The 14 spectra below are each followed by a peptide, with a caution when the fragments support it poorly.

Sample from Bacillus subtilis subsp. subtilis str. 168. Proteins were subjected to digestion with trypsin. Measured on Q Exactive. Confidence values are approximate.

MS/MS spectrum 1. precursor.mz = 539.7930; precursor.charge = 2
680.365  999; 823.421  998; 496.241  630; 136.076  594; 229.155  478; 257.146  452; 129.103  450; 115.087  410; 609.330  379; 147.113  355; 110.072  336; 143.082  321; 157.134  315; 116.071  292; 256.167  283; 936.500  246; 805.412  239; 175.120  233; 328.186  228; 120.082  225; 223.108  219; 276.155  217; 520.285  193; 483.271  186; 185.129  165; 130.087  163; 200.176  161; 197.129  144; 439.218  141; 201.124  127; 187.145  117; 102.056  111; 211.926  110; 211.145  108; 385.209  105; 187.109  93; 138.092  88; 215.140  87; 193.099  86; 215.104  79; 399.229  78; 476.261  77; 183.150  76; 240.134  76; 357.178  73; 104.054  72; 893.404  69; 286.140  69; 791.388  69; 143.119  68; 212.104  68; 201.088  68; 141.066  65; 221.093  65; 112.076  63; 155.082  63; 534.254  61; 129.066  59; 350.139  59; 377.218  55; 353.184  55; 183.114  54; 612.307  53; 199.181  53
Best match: AAIE(+14.02)ALGYEK
Est. probability: 90%
Alternatives: none found
Assignments:
- immonium E, 102.06
- a2+, 115.09
- y1-H2O+, 129.10
- y1-NH3+, 130.09
- immonium Y, 136.08
- b2+, 143.08
- y1+, 147.11
- int. AI-CO, 157.13
- int. AI, 185.13
- int. E(+14.02)A-CO, 187.11
- int. GY-CO, 193.10
- int. E(+14.02)A, 215.10
- int. GY, 221.09
- b3+, 256.17
- y2+, 276.16
- int. AIE(+14.02), 328.19
- int. E(+14.02)ALG, 385.21
- b4+, 399.23
- y3+, 439.22
- y4+, 496.24
- y5+, 609.33
- y6+, 680.37
- y7-H2O+, 805.41
- y7+, 823.42
- y8+, 936.50

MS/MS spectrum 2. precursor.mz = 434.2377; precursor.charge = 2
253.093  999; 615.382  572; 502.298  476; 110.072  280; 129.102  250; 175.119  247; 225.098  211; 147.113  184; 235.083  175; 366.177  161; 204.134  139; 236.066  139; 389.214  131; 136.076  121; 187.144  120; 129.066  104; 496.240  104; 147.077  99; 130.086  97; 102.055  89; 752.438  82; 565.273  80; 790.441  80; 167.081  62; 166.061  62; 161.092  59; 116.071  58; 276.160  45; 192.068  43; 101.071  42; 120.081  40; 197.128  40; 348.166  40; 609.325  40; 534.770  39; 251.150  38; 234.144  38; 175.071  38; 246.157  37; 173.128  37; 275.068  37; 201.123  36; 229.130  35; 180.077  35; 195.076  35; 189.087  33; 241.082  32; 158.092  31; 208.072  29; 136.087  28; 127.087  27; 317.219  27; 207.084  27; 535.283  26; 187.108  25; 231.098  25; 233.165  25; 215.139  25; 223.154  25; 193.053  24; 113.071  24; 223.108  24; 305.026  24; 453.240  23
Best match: DHLIE(+14.02)AR
Est. probability: 90%
Alternatives: none found
Assignments:
- immonium H, 110.07
- y1-NH3+, 158.09
- y1+, 175.12
- int. HL-CO, 223.15
- a2+, 225.10
- y2-NH3+, 229.13
- b2-H2O+, 235.08
- y2+, 246.16
- int. HL, 251.15
- b2+, 253.09
- b3-H2O+, 348.17
- b3+, 366.18
- y3+, 389.21
- y4+, 502.30
- y5+, 615.38
- y6+, 752.44

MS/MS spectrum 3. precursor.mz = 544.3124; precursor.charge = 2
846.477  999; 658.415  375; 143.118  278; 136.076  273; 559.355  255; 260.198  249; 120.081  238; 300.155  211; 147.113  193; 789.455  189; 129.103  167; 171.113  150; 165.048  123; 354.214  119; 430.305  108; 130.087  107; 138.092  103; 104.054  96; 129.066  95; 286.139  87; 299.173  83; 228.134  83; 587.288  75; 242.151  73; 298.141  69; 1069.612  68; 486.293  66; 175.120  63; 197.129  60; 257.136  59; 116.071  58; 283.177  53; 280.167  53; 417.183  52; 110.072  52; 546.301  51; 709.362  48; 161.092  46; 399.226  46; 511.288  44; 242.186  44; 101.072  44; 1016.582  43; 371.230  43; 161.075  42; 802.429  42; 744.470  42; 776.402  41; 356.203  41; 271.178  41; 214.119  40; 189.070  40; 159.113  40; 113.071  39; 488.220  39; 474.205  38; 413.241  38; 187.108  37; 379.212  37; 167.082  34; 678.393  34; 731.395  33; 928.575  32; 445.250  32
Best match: not identified

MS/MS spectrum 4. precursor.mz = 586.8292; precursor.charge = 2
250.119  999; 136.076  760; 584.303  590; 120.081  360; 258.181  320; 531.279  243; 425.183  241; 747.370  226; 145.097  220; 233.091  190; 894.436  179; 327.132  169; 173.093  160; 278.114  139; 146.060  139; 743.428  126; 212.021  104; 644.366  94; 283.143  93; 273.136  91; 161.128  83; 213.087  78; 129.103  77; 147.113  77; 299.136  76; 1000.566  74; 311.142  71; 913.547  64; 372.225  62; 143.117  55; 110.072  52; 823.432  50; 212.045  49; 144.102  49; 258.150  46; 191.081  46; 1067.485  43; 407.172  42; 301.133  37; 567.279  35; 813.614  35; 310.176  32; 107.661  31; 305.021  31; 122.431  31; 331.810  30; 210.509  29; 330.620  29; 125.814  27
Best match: no peptide assigned

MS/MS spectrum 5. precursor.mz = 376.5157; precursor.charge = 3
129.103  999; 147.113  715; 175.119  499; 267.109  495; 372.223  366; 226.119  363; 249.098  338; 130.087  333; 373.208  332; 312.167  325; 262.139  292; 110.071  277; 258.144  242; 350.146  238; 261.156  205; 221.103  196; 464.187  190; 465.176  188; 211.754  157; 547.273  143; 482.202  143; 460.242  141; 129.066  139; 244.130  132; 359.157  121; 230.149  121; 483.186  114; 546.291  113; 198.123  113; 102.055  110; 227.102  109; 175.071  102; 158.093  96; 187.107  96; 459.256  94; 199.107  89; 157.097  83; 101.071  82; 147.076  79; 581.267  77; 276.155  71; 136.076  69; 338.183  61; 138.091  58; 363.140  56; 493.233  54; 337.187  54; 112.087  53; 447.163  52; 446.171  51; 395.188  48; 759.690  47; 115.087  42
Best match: EHTNVSSPQ(+0.98)K
Est. probability: 98%
Alternatives: none found
Assignments:
- a1+, 102.06
- immonium H, 110.07
- y1-H2O+, 129.10
- y1-NH3+, 130.09
- y1+, 147.11
- y3++, 187.11
- b2-H2O+, 249.10
- y2-H2O+, 258.14
- b2+, 267.11
- y2+, 276.16
- b3-H2O+, 350.15
- y3+, 373.21
- y4+, 460.24
- b4-H2O+, 464.19
- b4-NH3+, 465.18
- b4+, 482.20
- y5+, 547.27
- b5+, 581.27

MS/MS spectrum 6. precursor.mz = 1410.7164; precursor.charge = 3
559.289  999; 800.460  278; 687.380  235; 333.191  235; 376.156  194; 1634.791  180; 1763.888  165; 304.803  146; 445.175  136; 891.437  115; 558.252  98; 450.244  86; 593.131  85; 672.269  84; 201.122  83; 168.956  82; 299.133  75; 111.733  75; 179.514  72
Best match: DIM(+15.99)SLTENLVAHIAQEVLGTTTIQYGEEQIDLKPEWK isolated at M+1
Est. probability: 60%
Alternatives: none found
Assignments:
- a2+, 201.12
- y2+, 333.19
- b3+, 376.16
- b4-H2O+, 445.18
- int. HIAQ, 450.24
- b5-H2O+, 558.25
- y4+, 559.29
- y5+, 687.38
- y6+, 800.46
- b16++, 891.44
- y13+, 1634.79
- b16-H2O+, 1763.89

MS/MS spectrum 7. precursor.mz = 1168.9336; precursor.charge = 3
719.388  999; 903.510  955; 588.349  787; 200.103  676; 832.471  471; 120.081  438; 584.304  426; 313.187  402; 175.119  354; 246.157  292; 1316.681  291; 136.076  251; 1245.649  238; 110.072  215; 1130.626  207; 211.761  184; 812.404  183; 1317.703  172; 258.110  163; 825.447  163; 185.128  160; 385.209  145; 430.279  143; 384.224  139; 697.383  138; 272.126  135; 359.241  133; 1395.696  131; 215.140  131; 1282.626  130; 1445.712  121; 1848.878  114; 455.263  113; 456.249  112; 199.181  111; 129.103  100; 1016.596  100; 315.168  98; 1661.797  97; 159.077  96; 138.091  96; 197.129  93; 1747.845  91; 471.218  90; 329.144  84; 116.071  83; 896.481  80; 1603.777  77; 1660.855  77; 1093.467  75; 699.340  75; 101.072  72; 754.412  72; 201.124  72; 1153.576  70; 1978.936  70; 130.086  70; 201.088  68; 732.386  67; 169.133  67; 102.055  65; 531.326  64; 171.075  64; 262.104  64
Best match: AQIAAEIGAAEQEIIFTSGGTEADNLAIMGTALAR isolated at M+1
Est. probability: 99%
Alternatives: none found
Assignments:
- immonium Q, 101.07
- immonium E, 102.06
- immonium F, 120.08
- int. GT, 159.08
- y1+, 175.12
- int. IA, 185.13
- b2+, 200.10
- int. AE, 201.09
- y2+, 246.16
- int. EQ, 258.11
- int. AAE, 272.13
- b3+, 313.19
- int. AEQ, 329.14
- y3+, 359.24
- b4+, 384.22
- int. IAAE, 385.21
- y4+, 430.28
- b5+, 455.26
- y5+, 531.33
- b6+, 584.30
- y6+, 588.35
- b7+, 697.38
- y7+, 719.39
- b8+, 754.41
- b9+, 825.45
- y8+, 832.47
- b10+, 896.48
- y9+, 903.51
- y10+, 1016.60
- y11+, 1130.63
- b12+, 1153.58
- y12+, 1245.65
- b13+, 1282.63
- y13+, 1316.68
- b14+, 1395.70
- y17+, 1660.86
- y18+, 1747.85
- y19+, 1848.88
- y20-NH3+, 1978.94

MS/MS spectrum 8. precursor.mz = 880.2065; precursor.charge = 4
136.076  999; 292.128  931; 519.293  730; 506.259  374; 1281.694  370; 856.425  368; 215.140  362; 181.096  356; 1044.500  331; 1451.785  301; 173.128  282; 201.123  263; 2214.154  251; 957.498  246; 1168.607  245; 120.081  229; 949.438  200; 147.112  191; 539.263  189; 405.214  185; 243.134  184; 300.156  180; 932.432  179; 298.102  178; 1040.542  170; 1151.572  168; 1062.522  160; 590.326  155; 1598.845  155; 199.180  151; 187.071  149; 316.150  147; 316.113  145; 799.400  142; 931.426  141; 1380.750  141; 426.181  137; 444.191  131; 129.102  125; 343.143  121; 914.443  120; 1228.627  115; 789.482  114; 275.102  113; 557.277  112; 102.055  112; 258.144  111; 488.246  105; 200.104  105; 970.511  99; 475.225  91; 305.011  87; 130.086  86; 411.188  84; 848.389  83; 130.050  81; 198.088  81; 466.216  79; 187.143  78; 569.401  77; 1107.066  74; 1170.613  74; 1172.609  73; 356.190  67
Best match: YQLTPMNTLIEGELSDLFAVIQAIHEAPFQK isolated at M+1
Est. probability: 99%
Alternatives: none found
Assignments:
- immonium E, 102.06
- immonium F, 120.08
- y1-H2O+, 129.10
- y1-NH3+, 130.09
- immonium Y, 136.08
- y1+, 147.11
- int. LS-CO, 173.13
- int. EG, 187.07
- int. LT-CO, 187.14
- int. QA, 200.10
- int. LS, 201.12
- int. LT, 215.14
- int. IE, 243.13
- y2-NH3+, 258.14
- b2-NH3+, 275.10
- b2+, 292.13
- int. EGE-H2O, 298.10
- int. EGE, 316.11
- int. LSD, 316.15
- int. PMN, 343.14
- b3+, 405.21
- int. TPMN, 444.19
- b4-H2O+, 488.25
- b4+, 506.26
- y4+, 519.29
- y5+, 590.33
- b7+, 848.39
- y7+, 856.43
- b8-H2O+, 931.43
- b8-NH3+, 932.43
- b8+, 949.44
- y17++, 957.50
- y9+, 1040.54
- b9-H2O+, 1044.50
- b9+, 1062.52
- y20++, 1107.07
- y10-NH3+, 1151.57
- y10+, 1168.61
- y11+, 1281.69
- y12+, 1380.75
- y13+, 1451.79
- y14+, 1598.85

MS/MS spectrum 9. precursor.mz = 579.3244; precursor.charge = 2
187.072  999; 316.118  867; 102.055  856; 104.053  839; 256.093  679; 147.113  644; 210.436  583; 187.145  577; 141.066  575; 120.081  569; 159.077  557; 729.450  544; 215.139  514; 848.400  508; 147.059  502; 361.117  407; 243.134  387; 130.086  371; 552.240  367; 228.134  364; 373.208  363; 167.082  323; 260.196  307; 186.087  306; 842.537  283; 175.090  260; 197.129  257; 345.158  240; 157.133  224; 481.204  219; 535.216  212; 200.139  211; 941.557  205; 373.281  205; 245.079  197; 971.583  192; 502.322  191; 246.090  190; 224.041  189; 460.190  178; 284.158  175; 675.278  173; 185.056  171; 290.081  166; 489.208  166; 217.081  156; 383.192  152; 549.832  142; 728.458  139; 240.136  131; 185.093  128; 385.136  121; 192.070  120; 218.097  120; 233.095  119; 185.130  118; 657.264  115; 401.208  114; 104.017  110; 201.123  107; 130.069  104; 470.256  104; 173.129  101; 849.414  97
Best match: ADELNLQ(+0.98)ILK
Est. probability: 90%
Alternatives: ADELN(+0.98)LQILK, probability 5%
These differ only in where the modification sits.
Assignments (first sequence):
- immonium E, 102.06
- y1-NH3+, 130.09
- y1+, 147.11
- a2+, 159.08
- b2+, 187.07
- y2+, 260.20
- b3+, 316.12
- y3+, 373.28
- y4+, 502.32
- y6+, 729.45
- y7+, 842.54
- y8+, 971.58

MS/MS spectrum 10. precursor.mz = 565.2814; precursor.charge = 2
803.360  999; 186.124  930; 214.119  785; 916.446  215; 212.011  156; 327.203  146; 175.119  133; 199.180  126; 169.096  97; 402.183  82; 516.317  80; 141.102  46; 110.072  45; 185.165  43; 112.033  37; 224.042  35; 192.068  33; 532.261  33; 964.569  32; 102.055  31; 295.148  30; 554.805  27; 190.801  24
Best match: NVIPC[+71.0371]GYHR
Est. probability: 70%
Alternatives: none found
Assignments:
- immonium H, 110.07
- y1+, 175.12
- a2+, 186.12
- b2+, 214.12
- y2-NH3+, 295.15
- b3+, 327.20
- y6++, 402.18
- y4+, 532.26
- y6+, 803.36
- y7+, 916.45

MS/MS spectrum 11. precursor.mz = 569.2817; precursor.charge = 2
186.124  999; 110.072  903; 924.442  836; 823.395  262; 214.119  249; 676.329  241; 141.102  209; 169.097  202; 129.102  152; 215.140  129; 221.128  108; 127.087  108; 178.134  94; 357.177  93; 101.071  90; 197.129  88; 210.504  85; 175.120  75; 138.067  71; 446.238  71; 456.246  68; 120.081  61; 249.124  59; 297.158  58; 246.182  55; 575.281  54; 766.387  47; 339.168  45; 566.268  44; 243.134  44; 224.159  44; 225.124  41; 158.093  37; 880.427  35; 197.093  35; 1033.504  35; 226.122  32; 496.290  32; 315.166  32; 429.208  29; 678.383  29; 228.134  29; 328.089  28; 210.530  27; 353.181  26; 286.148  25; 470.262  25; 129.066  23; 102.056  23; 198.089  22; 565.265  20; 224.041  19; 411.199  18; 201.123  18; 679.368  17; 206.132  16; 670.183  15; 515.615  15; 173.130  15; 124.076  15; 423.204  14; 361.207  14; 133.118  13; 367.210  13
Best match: NVTFTEE(+14.02)QR
Est. probability: 90%
Alternatives: none found
Assignments:
- immonium Q, 101.07
- immonium E, 102.06
- immonium F, 120.08
- y1-NH3+, 158.09
- int. VT-CO, 173.13
- y1+, 175.12
- a2+, 186.12
- b2-NH3+, 197.09
- int. VT, 201.12
- b2+, 214.12
- int. TF-CO, 221.13
- int. TF, 249.12
- y2-NH3+, 286.15
- b3-H2O+, 297.16
- b3+, 315.17
- y3-NH3+, 429.21
- y3+, 446.24
- y4+, 575.28
- y5+, 676.33
- y6+, 823.40
- y7+, 924.44

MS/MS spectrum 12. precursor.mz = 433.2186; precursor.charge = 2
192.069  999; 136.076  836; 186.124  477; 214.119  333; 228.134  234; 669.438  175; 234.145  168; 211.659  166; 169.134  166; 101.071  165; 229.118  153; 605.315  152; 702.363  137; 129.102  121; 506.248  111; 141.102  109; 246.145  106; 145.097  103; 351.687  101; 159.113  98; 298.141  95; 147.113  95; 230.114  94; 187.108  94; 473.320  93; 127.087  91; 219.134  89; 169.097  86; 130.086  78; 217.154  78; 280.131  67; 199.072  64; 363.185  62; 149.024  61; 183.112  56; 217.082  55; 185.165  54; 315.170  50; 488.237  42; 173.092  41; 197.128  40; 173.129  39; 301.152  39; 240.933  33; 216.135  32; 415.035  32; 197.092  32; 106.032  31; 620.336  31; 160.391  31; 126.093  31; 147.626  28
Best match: YPVE(+14.02)ESK
Est. probability: 85%
Alternatives: YPVEE(+14.02)SK, probability 5%
These differ only in where the modification sits.
Assignments (first sequence):
- y1-H2O+, 129.10
- y1-NH3+, 130.09
- immonium Y, 136.08
- y1+, 147.11
- y2-H2O+, 216.14
- y2+, 234.15
- y6++, 351.69
- y3+, 363.19
- y4-H2O+, 488.24
- y4+, 506.25
- y5+, 605.32
- y6+, 702.36

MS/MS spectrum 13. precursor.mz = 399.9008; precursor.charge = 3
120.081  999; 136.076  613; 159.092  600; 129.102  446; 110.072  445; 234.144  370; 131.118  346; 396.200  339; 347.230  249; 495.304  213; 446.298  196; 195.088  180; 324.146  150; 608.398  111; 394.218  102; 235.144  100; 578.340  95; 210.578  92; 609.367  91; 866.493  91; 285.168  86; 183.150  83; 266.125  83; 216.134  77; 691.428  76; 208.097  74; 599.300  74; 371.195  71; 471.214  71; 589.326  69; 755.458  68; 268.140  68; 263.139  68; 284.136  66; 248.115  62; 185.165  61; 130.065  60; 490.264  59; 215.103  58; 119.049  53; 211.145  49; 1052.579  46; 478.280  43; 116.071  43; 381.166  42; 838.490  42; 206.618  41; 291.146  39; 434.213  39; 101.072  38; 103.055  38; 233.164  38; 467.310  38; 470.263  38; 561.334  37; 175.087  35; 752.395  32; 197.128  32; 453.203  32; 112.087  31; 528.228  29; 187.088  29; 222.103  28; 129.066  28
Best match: FKAE(+14.02)VYVLSK
Est. probability: 85%
Alternatives: none found
Assignments:
- immonium F, 120.08
- y1-H2O+, 129.10
- immonium Y, 136.08
- y2-H2O+, 216.13
- y2+, 234.14
- y3+, 347.23
- prec-NH3+++, 394.22
- y4+, 446.30
- b4+, 490.26
- a5+, 561.33
- b5+, 589.33
- y5+, 609.37
- b6+, 752.40

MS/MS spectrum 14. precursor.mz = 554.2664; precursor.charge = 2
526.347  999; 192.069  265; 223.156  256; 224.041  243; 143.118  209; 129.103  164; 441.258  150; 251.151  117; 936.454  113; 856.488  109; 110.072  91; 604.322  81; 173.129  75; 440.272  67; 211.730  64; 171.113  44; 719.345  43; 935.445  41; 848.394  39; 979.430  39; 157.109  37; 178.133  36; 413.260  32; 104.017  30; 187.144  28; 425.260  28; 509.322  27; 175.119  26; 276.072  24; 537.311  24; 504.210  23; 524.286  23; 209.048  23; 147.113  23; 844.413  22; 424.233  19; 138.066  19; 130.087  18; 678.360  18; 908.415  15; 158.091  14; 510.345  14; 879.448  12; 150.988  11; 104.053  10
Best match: KMEN(+0.98)AMGLGR
Est. probability: 85%
Alternatives: none found
Assignments:
- immonium M, 104.05
- y1-H2O+, 157.11
- y1-NH3+, 158.09
- y1+, 175.12
- b4+, 504.21
- y6+, 604.32
- y7+, 719.35
- y8+, 848.39
- y9+, 979.43